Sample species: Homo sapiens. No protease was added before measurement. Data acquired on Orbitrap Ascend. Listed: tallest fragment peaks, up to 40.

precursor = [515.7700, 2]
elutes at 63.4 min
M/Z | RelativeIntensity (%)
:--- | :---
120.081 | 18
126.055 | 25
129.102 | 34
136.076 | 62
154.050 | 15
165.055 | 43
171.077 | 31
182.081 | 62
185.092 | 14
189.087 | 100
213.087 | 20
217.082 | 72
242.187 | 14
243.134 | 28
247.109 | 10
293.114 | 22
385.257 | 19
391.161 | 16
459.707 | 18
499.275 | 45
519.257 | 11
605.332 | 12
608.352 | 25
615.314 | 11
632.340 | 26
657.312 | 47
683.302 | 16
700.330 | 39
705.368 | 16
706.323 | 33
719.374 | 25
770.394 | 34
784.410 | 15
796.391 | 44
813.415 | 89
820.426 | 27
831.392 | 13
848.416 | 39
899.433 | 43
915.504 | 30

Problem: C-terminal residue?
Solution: L/I, that is, leucine or isoleucine.

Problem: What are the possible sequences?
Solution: DPIHGHIEL [0.99]

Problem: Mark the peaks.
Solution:
- a2, 185.09
- b2, 213.09
- y2-H2O, 243.13
- b6, 657.31
- y6, 705.37
- b7, 770.39
- b8, 899.43
- y8, 915.50
Apparently also in the isolation window: SELKFNEY, charge 2, m/z 515.25; its peaks: y1 182.08, b2 217.08, b5 605.33, y5 700.33, b6 719.37, y6 813.42, b7 848.42